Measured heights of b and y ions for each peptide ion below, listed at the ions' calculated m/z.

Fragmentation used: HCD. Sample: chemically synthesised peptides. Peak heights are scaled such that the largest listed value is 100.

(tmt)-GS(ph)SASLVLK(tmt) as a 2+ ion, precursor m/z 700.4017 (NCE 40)
(287.19, 43%) <b1>
(376.28, 100%) <y1>
(454.19, 7%) <b2>
(489.36, 75%) <y2>
(541.22, 3%) <b3>
(588.43, 38%) <y3>
(612.26, 5%) <b4>
(699.29, 2%) <b5>
(701.51, 15%) <y4>
(788.54, 19%) <y5>
(812.38, 2%) <b6>
(859.58, 8%) <y6>
(911.44, 5%) <b7>
(946.61, 14%) <y7>
(1024.53, 2%) <b8>

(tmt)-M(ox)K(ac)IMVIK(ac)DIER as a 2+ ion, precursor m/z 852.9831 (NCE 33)
(175.12, 70%) <y1>
(304.16, 6%) <y2>
(377.21, 15%) <b1>
(417.25, 100%) <y3>
(445.76, 1%) <b5^2+>
(532.27, 10%) <y4>
(547.31, 11%) <b2>
(660.40, 10%) <b3>
(702.38, 8%) <y5>
(791.44, 11%) <b4>
(815.46, 15%) <y6>
(890.50, 12%) <b5>
(914.53, 10%) <y7>
(1003.59, 8%) <b6>
(1045.57, 22%) <y8>
(1158.66, 13%) <y9>
(1173.69, 2%) <b7>
(1288.72, 6%) <b8>
(1328.76, 11%) <y10>
(1530.85, 2%) <b10>

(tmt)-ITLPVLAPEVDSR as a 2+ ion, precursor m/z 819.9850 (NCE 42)
(175.12, 15%) <y1>
(262.15, 100%) <y2>
(343.25, 39%) <b1>
(377.18, 4%) <y3>
(444.30, 56%) <b2>
(476.25, 7%) <y4>
(557.39, 31%) <b3>
(654.44, 4%) <b4>
(702.34, 10%) <y6>
(753.51, 15%) <b5>
(773.38, 5%) <y7>
(866.59, 6%) <b6>
(886.46, 5%) <y8>
(937.63, 4%) <b7>
(985.53, 2%) <y9>
(1082.58, 23%) <y10>
(1195.67, 5%) <y11>
(1296.72, 9%) <y12>

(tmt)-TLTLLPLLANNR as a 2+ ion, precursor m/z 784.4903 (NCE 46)
(175.12, 52%) <y1>
(289.16, 15%) <y2>
(331.22, 91%) <b1>
(403.20, 10%) <y3>
(444.30, 56%) <b2>
(474.24, 13%) <y4>
(545.35, 100%) <b3>
(587.33, 8%) <y5>
(658.43, 72%) <b4>
(700.41, 3%) <y6>
(771.52, 47%) <b5>
(797.46, 26%) <y7>
(868.57, 2%) <b6>
(910.55, 6%) <y8>
(981.65, 3%) <b7>
(1023.63, 4%) <y9>
(1124.68, 4%) <y10>
(1237.76, 3%) <y11>

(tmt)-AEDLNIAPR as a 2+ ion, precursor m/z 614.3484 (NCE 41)
(175.12, 19%) <y1>
(272.17, 26%) <y2>
(301.21, 13%) <b1>
(343.21, 11%) <y3>
(430.25, 12%) <b2>
(456.29, 6%) <y4>
(545.28, 74%) <b3>
(570.34, 5%) <y5>
(658.36, 36%) <b4>
(683.42, 53%) <y6>
(772.40, 100%) <b5>
(798.45, 10%) <y7>
(885.49, 15%) <b6>
(927.49, 7%) <y8>
(956.53, 7%) <b7>

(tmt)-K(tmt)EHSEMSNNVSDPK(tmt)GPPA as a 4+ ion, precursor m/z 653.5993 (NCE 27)
(187.11, 16%) <y2>
(284.16, 33%) <y3>
(341.18, 9%) <y4>
(358.74, 3%) <b2^2+>
(398.25, 35%) <y6^2+>
(427.27, 4%) <b3^2+>
(455.76, 10%) <y7^2+>
(467.91, 11%) <b8^3+>
(499.28, 5%) <y8^2+>
(505.93, 39%) <b9^3+>
(535.31, 8%) <b5^2+>
(538.95, 15%) <b10^3+>
(567.96, 5%) <b11^3+>
(600.83, 10%) <b6^2+>
(644.34, 11%) <b7^2+>
(698.44, 7%) <y5>
(701.36, 28%) <b8^2+>
(757.74, 26%) <b14^3+>
(758.38, 100%) <b9^2+>
(776.75, 50%) <b15^3+>
(795.49, 39%) <y6>
(807.92, 18%) <b10^2+>
(851.44, 8%) <b11^2+>
(908.95, 30%) <b12^2+>
(910.52, 11%) <y7>
(997.55, 16%) <y8>

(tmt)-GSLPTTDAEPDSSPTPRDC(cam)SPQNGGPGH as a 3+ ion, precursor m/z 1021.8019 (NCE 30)
(156.08, 60%) <y1>
(310.15, 59%) <y3>
(367.17, 21%) <y4>
(374.22, 12%) <b2>
(424.19, 33%) <y5>
(487.31, 56%) <b3>
(538.24, 22%) <y6>
(689.80, 21%) <y13^2+>
(763.35, 25%) <y8>
(786.46, 9%) <b6>
(788.85, 26%) <y15^2+>
(832.37, 11%) <y16^2+>
(875.88, 65%) <y17^2+>
(901.48, 51%) <b7>
(972.52, 21%) <b8>
(981.92, 66%) <y19^2+>
(1027.50, 30%) <b18^2+>
(1081.96, 32%) <y21^2+>
(1101.56, 100%) <b9>
(1151.03, 39%) <b20^2+>
(1263.58, 29%) <b22^2+>
(1289.05, 12%) <y25^2+>
(1313.64, 49%) <b11>
(1320.61, 21%) <b23^2+>
(1349.12, 35%) <b24^2+>
(1377.63, 53%) <b25^2+>
(1400.67, 13%) <b12>
(1454.66, 24%) <b27^2+>

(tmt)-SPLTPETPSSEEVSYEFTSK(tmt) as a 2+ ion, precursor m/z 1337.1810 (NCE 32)
(317.20, 43%) <b1>
(376.28, 13%) <y1>
(463.31, 13%) <y2>
(527.34, 28%) <b3>
(564.36, 15%) <y3>
(628.39, 100%) <b4>
(711.42, 15%) <y4>
(840.47, 13%) <y5>
(854.48, 22%) <b6>
(859.92, 7%) <y13^2+>
(955.53, 26%) <b7>
(1003.53, 7%) <y6>
(1023.49, 13%) <y16^2+>
(1074.02, 4%) <y17^2+>
(1090.56, 17%) <y7>
(1179.08, 15%) <y19^2+>
(1189.63, 9%) <y8>
(1318.67, 7%) <y9>
(1484.73, 2%) <b12>
(1718.83, 9%) <y13>